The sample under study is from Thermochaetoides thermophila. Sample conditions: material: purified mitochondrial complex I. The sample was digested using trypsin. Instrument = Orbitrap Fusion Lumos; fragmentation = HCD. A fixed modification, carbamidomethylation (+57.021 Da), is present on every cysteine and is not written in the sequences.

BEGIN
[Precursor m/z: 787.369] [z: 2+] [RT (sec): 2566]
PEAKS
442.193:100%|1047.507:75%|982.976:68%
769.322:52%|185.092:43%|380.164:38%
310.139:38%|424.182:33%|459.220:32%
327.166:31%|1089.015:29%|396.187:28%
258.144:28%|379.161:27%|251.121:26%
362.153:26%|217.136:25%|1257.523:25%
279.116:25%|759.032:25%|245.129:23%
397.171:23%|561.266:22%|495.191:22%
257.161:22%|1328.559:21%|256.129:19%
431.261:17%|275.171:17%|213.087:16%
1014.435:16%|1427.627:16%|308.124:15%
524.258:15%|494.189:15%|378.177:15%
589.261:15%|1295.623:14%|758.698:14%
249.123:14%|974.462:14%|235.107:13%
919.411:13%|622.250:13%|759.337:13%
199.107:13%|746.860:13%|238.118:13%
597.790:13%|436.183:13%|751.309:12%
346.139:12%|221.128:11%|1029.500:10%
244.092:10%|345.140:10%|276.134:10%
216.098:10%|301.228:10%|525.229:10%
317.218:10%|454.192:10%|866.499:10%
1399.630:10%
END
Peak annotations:
- 317.22: y3
- 1047.51: y10
- 524.26: y10++
- 597.79: y11++
- 1295.62: y12
- 279.12: b2
- 380.16: b3
- 1014.44: b9
- 1257.52: b11
- 1328.56: b12
- 1427.63: b13
- 1029.50: y10-H2O
- 362.15: b3-H2O
- 251.12: a2
- 1399.63: a13
Suggested sequence: MFTFPGPVDQDAVK plus a sodium ion in place of a proton (+21.982 Da), site not determined (90%)
Protein: Putative heat shock protein (CTHT_0042100, G0SAF6)
Location: 155-168
Organism: Chaetomium thermophilum